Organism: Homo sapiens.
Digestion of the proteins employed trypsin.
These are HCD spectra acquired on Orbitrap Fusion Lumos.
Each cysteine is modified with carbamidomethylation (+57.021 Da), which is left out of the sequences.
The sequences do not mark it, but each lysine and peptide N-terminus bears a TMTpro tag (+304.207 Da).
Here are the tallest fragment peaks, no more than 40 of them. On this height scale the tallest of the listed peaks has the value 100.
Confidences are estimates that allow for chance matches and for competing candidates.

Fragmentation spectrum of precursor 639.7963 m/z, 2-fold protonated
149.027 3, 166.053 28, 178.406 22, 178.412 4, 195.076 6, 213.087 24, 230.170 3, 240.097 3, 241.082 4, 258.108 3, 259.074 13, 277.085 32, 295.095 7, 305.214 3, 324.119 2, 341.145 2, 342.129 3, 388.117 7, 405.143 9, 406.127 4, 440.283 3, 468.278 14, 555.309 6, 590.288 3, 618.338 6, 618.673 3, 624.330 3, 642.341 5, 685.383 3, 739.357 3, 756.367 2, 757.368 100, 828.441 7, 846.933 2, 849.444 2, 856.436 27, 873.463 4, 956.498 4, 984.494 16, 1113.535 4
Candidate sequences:
* YSSDVQEM(+15.99) [99%]
Mods: oxidation on M8
Formula: C47[13C]7H84N10[15N]2O21S
Monoisotopic mass: 1277.5770 Da
Precursor error: +0.8 ppm
Explained intensity: 71%
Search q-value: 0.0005
Protein match: Stalled ribosome sensor GCN1 (GCN1, Q92616)
Organism: Homo sapiens
Precursor neutral mass: 1277.578 Da
Cleavage: one end was not made by the enzyme
Annotated peaks: 166.053 (y1 +M(+15.99)), 295.095 (y2 +E), 468.278 (b1 +Y), 555.309 (b2 +S), 642.341 (b3 +S), 757.368 (b4 +D), 856.436 (b5 +V), 984.494 (b6 +Q), 1113.535 (b7 +E), 277.085 (y2-H2O), 405.143 (y3-H2O), 406.127 (y3-NH3), 624.330 (b3-H2O), 739.357 (b4-H2O), 440.283 (a1), 828.441 (a5), 956.498 (a6), 240.097 (internal QE-H2O), 258.108 (internal QE), 305.214 (cleaved tag)